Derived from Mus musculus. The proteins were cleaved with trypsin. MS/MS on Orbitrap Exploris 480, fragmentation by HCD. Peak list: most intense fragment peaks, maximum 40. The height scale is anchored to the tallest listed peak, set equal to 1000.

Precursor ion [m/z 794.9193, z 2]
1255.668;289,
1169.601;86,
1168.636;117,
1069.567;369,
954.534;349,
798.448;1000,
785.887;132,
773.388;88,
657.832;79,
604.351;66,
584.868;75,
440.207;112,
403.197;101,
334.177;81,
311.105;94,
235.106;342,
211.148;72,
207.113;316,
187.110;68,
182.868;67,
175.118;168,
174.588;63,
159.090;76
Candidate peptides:
* AYVSVDGVPQGILDR	0.99
Mods: none
Theoretical neutral mass: 1587.8257 Da
Precursor error: -1.0 ppm
Share of listed intensity explained: 78%
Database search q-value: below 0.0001
Marked peaks:
1255.668;289 = y12+,
1169.601;86 = ?,
1168.636;117 = y11+,
1069.567;369 = y10+,
954.534;349 = y9+,
798.448;1000 = y7+,
785.887;132 = ?,
773.388;88 = b8-H2O+,
657.832;79 = ?,
604.351;66 = ?,
584.868;75 = ?,
440.207;112 = ?,
403.197;101 = b4-H2O+,
334.177;81 = b3+,
311.105;94 = ?,
235.106;342 = b2+,
211.148;72 = ?,
207.113;316 = a2+,
187.110;68 = internal-VS,
182.868;67 = ?,
175.118;168 = y1+,
174.588;63 = ?,
159.090;76 = ?